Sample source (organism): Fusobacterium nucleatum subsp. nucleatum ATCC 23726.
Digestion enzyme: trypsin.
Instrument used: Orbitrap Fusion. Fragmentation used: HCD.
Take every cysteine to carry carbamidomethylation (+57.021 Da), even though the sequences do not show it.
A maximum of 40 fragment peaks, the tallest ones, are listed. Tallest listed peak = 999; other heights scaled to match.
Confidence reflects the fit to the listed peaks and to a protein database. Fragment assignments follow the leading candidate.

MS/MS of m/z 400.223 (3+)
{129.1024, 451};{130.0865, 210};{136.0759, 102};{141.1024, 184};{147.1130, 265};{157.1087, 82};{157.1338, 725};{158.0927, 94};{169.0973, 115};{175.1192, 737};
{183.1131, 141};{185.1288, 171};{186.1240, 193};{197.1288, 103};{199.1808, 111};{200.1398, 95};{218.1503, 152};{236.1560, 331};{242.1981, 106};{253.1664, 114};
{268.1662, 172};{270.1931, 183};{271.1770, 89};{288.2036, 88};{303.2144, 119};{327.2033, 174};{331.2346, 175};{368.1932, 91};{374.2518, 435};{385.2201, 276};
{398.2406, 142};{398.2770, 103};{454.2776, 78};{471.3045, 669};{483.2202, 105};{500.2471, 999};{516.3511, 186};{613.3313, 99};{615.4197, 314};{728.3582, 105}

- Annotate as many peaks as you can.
  500.2471 -> b_4, 175.1192 -> y_1, 471.3045 -> y_4, 374.2518 -> y_3, 236.1560 -> y_4++, 385.2201 -> b_3, 141.1024 -> int(PA-CO), 270.1931 -> b_2, 303.2144 -> y_2, 169.0973 -> int(PA), 253.1664 -> b_2-NH3, 242.1981 -> a_2, 728.3582 -> b_6, 483.2202 -> b_4-NH3, 613.3313 -> b_5, 200.1398 -> int(AK), 158.0927 -> y_1-NH3, 368.1932 -> b_3-NH3, 157.1087 -> y_1-H2O, 454.2776 -> y_4-NH3

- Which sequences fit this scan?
  RIN[Deamidated]DLDPAKR, probability 98%

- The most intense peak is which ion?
  At m/z 500.2471: b_4, corresponding to the first 4 residues (RIND), charge 1+.